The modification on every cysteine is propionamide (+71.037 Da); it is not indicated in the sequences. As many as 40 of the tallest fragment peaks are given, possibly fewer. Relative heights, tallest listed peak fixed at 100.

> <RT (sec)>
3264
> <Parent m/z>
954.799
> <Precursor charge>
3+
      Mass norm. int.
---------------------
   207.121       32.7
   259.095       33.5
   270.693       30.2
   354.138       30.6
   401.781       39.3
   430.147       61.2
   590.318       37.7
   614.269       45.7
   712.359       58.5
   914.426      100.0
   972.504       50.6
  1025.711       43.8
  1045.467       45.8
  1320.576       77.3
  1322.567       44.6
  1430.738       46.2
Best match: ASPTQNLFLSPWSISSTMAMVYMGSR
Match confidence: low, 60%
Other possibilities: -
Annotation: b7 (712.359), y8 (914.426), b9 (972.504), y9 (1045.467), y12 (1320.576)

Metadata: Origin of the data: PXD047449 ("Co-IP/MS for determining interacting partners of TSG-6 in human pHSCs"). The biological material was derived from Homo sapiens. Serum-starved human primary hepatic stellate cells treated with 20 ng/ml His-tagged recombinant TSG-6 or PBS; lysates immunoprecipitated with anti-His, protein A/G beads, SDS-PAGE; nanoLC C18 reversed-phase, Orbitrap Exploris 240 data-dependent MS/MS. Recorded for this sample: material: primary hepatic stellate cells; treatment: vehicle (PBS); time: 1 h; extract: anti-His tag co-immunoprecipitation. Protease for the digest: trypsin. Fragmentation was carried out by HCD.